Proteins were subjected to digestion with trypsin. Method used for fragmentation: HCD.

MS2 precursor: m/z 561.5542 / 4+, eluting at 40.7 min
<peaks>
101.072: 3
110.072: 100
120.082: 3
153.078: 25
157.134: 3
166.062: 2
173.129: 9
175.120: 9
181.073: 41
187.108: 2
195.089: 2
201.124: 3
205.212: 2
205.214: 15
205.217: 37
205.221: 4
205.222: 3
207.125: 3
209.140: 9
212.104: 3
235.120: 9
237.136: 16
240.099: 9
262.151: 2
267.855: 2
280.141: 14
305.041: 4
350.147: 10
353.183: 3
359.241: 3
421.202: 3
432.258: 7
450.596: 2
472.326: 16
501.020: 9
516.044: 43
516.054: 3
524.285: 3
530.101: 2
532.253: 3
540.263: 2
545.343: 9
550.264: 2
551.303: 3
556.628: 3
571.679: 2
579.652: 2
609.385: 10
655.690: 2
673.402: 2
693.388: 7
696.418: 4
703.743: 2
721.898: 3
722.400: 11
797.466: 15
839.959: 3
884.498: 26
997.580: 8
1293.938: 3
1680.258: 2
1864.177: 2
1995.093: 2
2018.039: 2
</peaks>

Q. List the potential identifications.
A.
  [Carbamyl]-HVSLSPHGPGPHLSTSHLALR (very strong, 99%)

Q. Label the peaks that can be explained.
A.
immonium H 110.072
b1 181.073
y8 884.498
a1 153.078
y4 472.326
y7 797.466
b2 280.141
y5 609.385
y1 175.120
int(SL-CO) 173.129
int(PH) 235.120
y9 997.580
y13²⁺ 693.388
y6 696.418
y3 359.241
y14²⁺ 721.898
int(GPG) 212.104
int(SL) 201.124
int(PH-CO) 207.125
int(VS) 187.108
int(HG) 195.089

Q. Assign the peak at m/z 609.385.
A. Peak at m/z 609.385, assigned y5: the last 5 residues (HLALR), charge 1+.